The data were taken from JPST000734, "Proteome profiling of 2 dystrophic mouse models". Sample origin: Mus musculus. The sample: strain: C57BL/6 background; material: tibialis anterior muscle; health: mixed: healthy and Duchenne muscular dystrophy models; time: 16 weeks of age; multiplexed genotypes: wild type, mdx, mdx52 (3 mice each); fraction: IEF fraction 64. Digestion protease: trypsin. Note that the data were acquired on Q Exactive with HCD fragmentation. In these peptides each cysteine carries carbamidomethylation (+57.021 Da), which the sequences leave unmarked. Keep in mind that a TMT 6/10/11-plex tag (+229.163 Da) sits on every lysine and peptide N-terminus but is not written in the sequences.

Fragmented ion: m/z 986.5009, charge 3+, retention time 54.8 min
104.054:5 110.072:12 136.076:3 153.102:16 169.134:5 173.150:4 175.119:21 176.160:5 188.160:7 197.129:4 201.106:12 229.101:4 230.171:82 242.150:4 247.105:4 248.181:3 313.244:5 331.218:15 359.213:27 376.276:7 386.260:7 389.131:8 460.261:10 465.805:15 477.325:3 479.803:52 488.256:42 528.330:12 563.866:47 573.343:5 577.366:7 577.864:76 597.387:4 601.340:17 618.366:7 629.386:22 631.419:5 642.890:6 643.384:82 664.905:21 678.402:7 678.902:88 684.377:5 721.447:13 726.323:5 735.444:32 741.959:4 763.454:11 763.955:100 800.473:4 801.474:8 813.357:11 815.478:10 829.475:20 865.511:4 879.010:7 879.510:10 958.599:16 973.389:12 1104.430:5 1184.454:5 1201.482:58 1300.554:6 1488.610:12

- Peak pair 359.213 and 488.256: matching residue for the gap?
  The gap amounts to 129.043; the matching residue is glutamate (E) at residue mass 129.043.

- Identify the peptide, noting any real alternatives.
  1) EEIKPVMALGMVPMCSYQMER	99%

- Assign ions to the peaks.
  104.054 = Imm-M; 136.076 = Imm-Y; 169.134 = int. PV-CO; 175.119 = y1; 197.129 = int. PV; 201.106 = int. PM-CO; 229.101 = int. PM; 230.171 = cleaved tag; 242.150 = int. ALG; 331.218 = a1; 359.213 = b1; 389.131 = int. PMC; 460.261 = a2; 479.803 = b4++; 488.256 = b2; 528.330 = b5++; 573.343 = a3; 577.864 = b6++; 601.340 = b3; 643.384 = b7++; 678.902 = b8++; 726.323 = y5; 735.444 = b9++; 763.955 = b10++; 813.357 = y6; 829.475 = b11++; 879.010 = b12++; 879.510 = b12++ 13C; 958.599 = b4; 973.389 = y7; 1104.430 = y8; 1184.454 = y9-NH3; 1201.482 = y9; 1300.554 = y10; 1488.610 = y12

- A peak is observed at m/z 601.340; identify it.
  The m/z 601.340 peak is b3, meaning the first 3 residues (EEI), charge 1+.

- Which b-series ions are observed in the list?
  b1, b2, b3, b4, b5, b6, b7, b8, b9, b10, b11 and b12.

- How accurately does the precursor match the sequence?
  The computed m/z is 986.4992; the error is therefore +1.7 ppm.